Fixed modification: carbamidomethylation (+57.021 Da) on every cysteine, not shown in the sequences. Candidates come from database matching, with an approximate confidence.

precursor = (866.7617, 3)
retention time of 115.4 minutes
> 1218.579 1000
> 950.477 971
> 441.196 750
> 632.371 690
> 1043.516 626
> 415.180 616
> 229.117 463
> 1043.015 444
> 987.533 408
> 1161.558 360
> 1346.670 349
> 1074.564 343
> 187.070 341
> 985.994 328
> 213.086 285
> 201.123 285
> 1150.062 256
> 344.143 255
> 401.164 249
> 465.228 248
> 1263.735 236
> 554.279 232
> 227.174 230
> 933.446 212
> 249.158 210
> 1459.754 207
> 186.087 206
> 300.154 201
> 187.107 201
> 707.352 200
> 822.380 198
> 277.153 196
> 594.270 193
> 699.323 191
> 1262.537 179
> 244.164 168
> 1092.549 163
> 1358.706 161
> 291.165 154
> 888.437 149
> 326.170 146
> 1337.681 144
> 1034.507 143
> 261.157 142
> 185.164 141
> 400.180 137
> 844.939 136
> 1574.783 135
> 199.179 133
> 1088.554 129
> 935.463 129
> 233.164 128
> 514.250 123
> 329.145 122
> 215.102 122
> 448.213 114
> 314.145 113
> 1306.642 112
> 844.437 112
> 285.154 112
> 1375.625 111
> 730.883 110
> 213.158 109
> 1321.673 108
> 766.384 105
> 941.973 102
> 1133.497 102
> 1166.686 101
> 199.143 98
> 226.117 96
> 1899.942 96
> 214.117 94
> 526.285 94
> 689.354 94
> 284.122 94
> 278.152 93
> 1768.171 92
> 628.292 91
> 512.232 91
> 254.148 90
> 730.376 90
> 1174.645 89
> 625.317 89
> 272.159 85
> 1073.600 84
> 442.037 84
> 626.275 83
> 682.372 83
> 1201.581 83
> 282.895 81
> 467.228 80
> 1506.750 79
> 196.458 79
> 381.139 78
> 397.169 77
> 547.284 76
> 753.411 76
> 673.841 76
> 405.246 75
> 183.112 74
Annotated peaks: 291.17 = y3, 465.23 = y5, 594.27 = y6, 707.35 = y7, 822.38 = y8, 935.46 = y9, 1161.56 = y11, 1218.58 = y12, 1346.67 = y13, 673.84 = y13²⁺, 1459.75 = y14, 730.38 = y14²⁺, 1574.78 = y15, 844.44 = y16²⁺, 1899.94 = y18, 950.48 = y18²⁺, 985.99 = y19²⁺, 1043.02 = y20²⁺, 1092.55 = y21²⁺, 1150.06 = y22²⁺, 187.07 = b2, 300.15 = b3, 415.18 = b4, 514.25 = b5, 628.29 = b6, 699.32 = b7, 187.11 = y2-NH3, 1034.51 = y20-NH3²⁺, 397.17 = b4-H2O, 272.16 = a3, 186.09 = NA internal, 201.12 = DI-CO internal, 213.09 = PD internal, 214.12 = VN internal, 215.10 = DV internal, 229.12 = DI internal, 284.12 = APD internal, 285.15 = VNA internal, 326.17 = PDL internal, 329.15 = DVN internal, 344.14 = DID internal, 400.18 = DVNA internal, 441.20 = PDLD internal, 554.28 = PDLDI internal, 682.37 = PDLDIK internal, 730.88 = y14²⁺ isotope, 844.94 = y16²⁺ isotope, 1043.52 = y20²⁺ isotope
Suggested sequence: ADIDVNAPDLDIKGPEIDIESSSGK (prob. 99%)
PTMs: none | Chemical formula: C110H180N28O44 | Calculated monoisotopic mass: 2597.2708 Da | Precursor mass error: -2.9 ppm | Matched intensity: 62% | Backbone bonds with an ion: 18 of 24 | From protein: AHNAK nucleoprotein (AHNAK, A0A671VWS5) | Protein positions: 4121-4145 | Taxon: Sparus aurata | Neutral mass: 2597.263 Da

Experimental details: The sample comes from Sparus aurata. Conditions of this sample: material: skin mucus; treatment: hypoxia. Enzyme used for proteolysis: trypsin. Measured on Q Exactive.